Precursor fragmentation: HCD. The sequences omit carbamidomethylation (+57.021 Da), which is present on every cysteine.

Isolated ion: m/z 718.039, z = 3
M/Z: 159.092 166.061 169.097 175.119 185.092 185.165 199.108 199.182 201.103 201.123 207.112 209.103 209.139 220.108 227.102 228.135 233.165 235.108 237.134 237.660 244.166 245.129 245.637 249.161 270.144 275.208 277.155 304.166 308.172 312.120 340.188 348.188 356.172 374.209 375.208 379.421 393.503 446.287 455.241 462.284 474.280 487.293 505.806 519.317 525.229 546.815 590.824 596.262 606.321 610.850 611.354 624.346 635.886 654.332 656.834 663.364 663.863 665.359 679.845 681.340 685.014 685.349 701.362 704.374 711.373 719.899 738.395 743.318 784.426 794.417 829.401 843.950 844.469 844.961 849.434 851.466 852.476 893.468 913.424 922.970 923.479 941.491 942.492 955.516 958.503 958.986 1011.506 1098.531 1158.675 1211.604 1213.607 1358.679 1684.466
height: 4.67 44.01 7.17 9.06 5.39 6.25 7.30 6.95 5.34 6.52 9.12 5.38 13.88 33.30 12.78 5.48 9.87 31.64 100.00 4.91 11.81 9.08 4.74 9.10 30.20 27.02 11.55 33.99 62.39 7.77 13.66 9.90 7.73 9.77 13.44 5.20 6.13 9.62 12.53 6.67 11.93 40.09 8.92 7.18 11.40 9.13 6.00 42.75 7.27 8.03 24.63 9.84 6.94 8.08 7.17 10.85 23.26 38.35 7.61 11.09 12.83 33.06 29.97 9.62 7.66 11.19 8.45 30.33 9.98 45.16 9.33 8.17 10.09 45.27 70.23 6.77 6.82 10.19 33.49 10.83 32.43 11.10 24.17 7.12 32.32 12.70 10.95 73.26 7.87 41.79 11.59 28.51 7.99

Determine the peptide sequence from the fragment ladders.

Precursor m/z 718.039, charge 3+, neutral mass 2151.095 Da.

y ladder, read from the C-terminal end, beginning with water plus a proton (19.018):
y2 275.208: +256.190 = maybe K + K
y4 487.293: +212.085 = a gap, perhaps D + P
y5 624.346: +137.053 = H
y6 738.395: +114.049 = N
y7 851.466: +113.071 = L/I
y8 1011.506: +160.040 = C(+57.02)
y9 1098.531: +87.025 = S
y10 1211.604: +113.073 = L/I
y11 1358.679: +147.075 = F
From the end of the y ladder to the whole peptide (MH+): 793.42 = unidentified residues

The b ladder begins at 1.007 (a proton) and is read from the N-terminus:
b2 237.134: +236.127 = a gap, perhaps H + V
b3 308.172: +71.038 = A
b4 455.241: +147.069 = F
b6 681.340: +226.099 = a gap, perhaps E + P
b7 794.417: +113.077 = L/I
b8 941.491: +147.074 = F

Partial sequence: [gap 236.127]AF[gap 226.099]LFLSCLNH[gap 212.085][gap 256.190]. Mass does not tell L from I, so L stands for either.

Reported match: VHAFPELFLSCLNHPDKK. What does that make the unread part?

236.127 = VH (calculated 236.127)
226.099 = PE (calculated 226.095)
212.085 = PD (calculated 212.080)
256.190 = KK (calculated 256.190)
Total: 2151.094 Da calculated, 2151.095 Da from the precursor.

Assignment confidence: near certain
What each peak is:
275.208 y2
487.293 y4
624.346 y5
738.395 y6
851.466 y7
1011.506 y8
1098.531 y9
1211.604 y10
606.321 y10^2
1358.679 y11
679.845 y11^2
849.434 y14^2
922.970 y15^2
958.503 y16^2
685.014 y17^3
237.134 b2
308.172 b3
455.241 b4
681.340 b6
794.417 b7
941.491 b8
304.166 y5-NH3^2
923.479 b8-H2O
209.139 a2
199.108 int(PE-CO)
201.123 int(LS)
209.103 int(HA)
227.102 int(PE)
228.135 int(LN)
245.129 int(FP)
340.188 int(PEL)
356.172 int(HAF)
852.476 y7 iso1